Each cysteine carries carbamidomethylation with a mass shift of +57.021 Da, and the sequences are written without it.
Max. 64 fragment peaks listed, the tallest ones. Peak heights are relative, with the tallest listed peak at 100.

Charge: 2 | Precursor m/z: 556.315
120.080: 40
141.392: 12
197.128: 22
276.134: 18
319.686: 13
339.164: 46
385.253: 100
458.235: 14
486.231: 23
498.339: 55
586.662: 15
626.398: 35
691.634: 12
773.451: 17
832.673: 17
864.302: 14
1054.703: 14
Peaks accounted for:
385.25,y(3)
498.34,y(4)
626.40,y(5)
773.45,y(6)
339.16,b(3)
486.23,b(4)
197.13,a(2)
458.24,a(4)
276.13,internal-FQ
120.08,imm F
Likeliest peptide: (pyro)-QLNFQIPLR (0.99)
Molecular formula: C52H82N14O13 | Calculated mass: 1110.6186 Da | Matched intensity: 79% | Cleavages seen: 4 of 8 | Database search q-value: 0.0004 | Protein match: COP9 signalosome complex subunit 1 (csn-1, Q9GS00) | Location: 154-162 | Organism: Caenorhabditis elegans | Precursor neutral mass: 1110.615 Da | Order not shown by the fragments: Q1-N3, P7-R9

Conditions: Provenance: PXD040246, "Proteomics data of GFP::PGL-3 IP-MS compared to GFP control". Sampled organism(s): Caenorhabditis elegans. The sample: material: embryos; treatment: heat stress (26 °C); extract: GFP-Trap immunoprecipitation. enzyme=trypsin. Acquisition details: instrument Orbitrap Exploris 480, fragmentation HCD.